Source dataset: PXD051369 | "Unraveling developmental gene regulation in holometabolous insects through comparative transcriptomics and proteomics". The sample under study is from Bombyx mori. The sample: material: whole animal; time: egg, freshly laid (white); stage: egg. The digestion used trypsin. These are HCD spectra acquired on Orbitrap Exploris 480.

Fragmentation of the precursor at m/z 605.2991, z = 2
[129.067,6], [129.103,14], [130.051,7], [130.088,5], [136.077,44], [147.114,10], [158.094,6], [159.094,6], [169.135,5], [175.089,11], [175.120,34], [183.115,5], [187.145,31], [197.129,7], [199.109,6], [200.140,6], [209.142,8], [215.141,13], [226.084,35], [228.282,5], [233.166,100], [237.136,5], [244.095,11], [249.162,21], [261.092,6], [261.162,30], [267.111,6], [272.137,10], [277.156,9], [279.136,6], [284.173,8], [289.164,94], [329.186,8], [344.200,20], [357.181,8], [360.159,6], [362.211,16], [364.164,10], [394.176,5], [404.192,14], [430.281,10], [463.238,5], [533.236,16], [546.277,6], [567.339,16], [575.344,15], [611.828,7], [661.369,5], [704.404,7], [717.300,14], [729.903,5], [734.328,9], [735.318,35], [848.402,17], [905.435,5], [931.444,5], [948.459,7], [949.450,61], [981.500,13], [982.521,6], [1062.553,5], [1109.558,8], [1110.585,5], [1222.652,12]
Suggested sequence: FITLW(ox)EDNR - 0.75
Neutral mass: 1208.584 Da
Peaks accounted for: {"175.120": "y1", "289.164": "y2", "404.192": "y3", "533.236": "y4", "735.318": "y5", "848.402": "y6", "949.450": "y7", "261.162": "b2", "362.211": "b3", "158.094": "y1-NH3", "272.137": "y2-NH3", "717.300": "y5-H2O", "344.200": "b3-H2O", "233.166": "a2", "187.145": "int IT-CO", "197.129": "int IT-H2O", "215.141": "int IT", "159.094": "immonium W"}